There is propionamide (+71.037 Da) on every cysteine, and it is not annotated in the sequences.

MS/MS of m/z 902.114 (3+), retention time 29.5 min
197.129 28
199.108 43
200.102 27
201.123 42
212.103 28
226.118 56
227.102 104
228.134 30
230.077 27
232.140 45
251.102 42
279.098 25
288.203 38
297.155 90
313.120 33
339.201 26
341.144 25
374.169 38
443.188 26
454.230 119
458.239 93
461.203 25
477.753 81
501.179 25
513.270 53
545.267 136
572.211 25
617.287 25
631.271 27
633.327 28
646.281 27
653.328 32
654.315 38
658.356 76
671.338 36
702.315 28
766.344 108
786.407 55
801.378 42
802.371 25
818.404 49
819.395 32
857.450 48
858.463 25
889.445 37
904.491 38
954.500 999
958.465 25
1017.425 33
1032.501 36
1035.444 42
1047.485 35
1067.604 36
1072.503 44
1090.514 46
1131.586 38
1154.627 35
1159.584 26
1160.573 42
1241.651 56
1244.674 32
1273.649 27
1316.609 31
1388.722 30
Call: AVDNLSAFASNPEFSSIPAQISPEGR [firm, 99%]
Elemental formula: C118H182N32O41; Protein: Talin-1 (TLN1, Q9Y490); Protein positions: 1568-1593; Species: Homo sapiens; Neutral mass: 2703.320 Da
Peaks accounted for: 199.108 -> int(PE-28); 200.102 -> int(AQ); 201.123 -> int(LS); 212.103 -> int(NP); 227.102 -> int(PE); 228.134 -> int(NL); 230.077 -> int(DN); 232.140 -> y2; 297.155 -> int(PAQ); 341.144 -> int(NPE); 374.169 -> int(PEF); 458.239 -> y4; 461.203 -> int(PEFS); 477.753 -> y9(2+); 513.270 -> b5; 545.267 -> y5; 653.328 -> b7-18; 654.315 -> b7-17; 658.356 -> y6; 671.338 -> b7; 786.407 -> y7; 801.378 -> b8-17; 818.404 -> b8; 857.450 -> y8; 889.445 -> b9; 954.500 -> y9; 958.465 -> b10-18; 1067.604 -> y10; 1072.503 -> b11-18; 1090.514 -> b11; 1154.627 -> y11; 1241.651 -> y12; 1316.609 -> b13; 1388.722 -> y13

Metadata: organism=Homo sapiens. Recorded for this sample: material: cerebral thrombus; clinical group: acute ischemic stroke with large vessel occlusion; treatment: mechanical thrombectomy; extract: gel portion 130-40 kDa, in-gel tryptic digest. The peptides come from proteins digested with trypsin. Acquisition: HCD on Q Exactive.